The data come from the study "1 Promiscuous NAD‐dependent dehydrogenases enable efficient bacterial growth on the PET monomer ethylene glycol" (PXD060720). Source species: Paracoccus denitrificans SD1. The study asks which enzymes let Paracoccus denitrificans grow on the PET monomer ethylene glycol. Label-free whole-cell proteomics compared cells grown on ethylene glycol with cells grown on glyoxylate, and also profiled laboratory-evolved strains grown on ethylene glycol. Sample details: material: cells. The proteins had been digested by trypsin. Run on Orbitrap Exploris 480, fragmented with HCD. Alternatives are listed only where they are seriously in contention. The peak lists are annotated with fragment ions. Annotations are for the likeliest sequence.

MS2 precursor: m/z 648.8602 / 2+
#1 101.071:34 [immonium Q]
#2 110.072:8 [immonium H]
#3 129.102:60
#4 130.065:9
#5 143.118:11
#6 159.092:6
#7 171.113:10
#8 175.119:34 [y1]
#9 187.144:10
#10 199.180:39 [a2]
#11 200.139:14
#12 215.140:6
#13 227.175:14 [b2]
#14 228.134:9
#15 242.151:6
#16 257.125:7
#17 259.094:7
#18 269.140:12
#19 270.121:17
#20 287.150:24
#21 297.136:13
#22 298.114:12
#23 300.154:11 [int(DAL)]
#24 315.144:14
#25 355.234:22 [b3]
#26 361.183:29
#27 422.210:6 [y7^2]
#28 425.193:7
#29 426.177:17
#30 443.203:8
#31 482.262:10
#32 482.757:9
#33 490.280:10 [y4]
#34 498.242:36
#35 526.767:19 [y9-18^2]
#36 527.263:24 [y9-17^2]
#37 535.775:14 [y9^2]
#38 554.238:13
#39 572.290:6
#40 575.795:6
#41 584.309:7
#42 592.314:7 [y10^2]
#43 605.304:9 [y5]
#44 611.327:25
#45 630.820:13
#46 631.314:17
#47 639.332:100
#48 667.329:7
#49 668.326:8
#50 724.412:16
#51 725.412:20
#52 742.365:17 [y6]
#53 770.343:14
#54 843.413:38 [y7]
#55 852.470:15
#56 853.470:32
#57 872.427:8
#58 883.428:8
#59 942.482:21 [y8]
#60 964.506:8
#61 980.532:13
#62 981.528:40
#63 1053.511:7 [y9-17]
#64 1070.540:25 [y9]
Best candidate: LIQVTHDALMR
ID confidence: high, 99%
Calculated monoisotopic mass: 1295.7020 Da | Backbone bonds with an ion: 8 of 10 | Source protein: Methionine aminopeptidase (map, A1B3H7) | Protein positions: 140-150 | Stretches of unproven order: A8-M10
Probable second peptide in the scan: QWQQLLHGER, 2+, precursor 647.84. Ions: b2 315.144, y3 361.183, b3 443.203, y4 498.242, y5 611.327, y6 724.412, y7 852.470, y8 980.532